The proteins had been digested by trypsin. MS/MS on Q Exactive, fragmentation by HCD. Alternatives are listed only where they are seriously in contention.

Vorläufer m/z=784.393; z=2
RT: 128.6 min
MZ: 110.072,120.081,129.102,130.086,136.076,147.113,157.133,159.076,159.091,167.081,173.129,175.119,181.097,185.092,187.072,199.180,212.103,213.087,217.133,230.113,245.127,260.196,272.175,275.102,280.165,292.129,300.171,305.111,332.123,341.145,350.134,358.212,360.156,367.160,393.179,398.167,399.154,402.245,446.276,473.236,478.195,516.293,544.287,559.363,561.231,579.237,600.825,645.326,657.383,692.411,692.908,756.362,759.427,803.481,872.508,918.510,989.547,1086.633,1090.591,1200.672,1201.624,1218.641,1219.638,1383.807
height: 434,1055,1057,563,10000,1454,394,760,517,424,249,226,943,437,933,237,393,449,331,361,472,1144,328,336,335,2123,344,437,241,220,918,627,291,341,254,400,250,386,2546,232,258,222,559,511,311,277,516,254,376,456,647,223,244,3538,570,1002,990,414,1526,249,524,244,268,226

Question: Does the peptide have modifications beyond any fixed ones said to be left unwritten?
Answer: No modifications to list.

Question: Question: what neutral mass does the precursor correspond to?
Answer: Multiplying (m/z − 1.00728) by 2 gives a neutral mass of 1566.771 Da.

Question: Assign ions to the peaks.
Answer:
  147.11 y1
  260.20 y2
  446.28 y3
  559.36 y4
  803.48 y6
  402.25 y6^2
  918.51 y7
  989.55 y8
  1090.59 y9
  1218.64 y10
  187.07 b2
  350.13 b3
  478.20 b4
  579.24 b5
  129.10 y1-H2O
  130.09 y1-NH3
  1201.62 y10-NH3
  600.83 y10-H2O^2
  332.12 b3-H2O
  561.23 b5-H2O
  159.08 a2
  185.09 int DP-CO
  212.10 int QT-H2O
  213.09 int DP
  217.13 int PF-CO
  230.11 int QT
  245.13 int PF
  272.18 int IW-CO
  292.13 int YQ
  300.17 int IW
  358.21 int PFI
  360.16 int DPF
  393.18 int YQT
  473.24 int DPFI
  120.08 imm(F)
  136.08 imm(Y)
  159.09 imm(W)
  1219.64 y10 M+1

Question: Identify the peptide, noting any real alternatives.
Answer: DAYQTADPFIWLK, probability 0.99

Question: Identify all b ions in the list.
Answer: b2, b3, b4 and b5.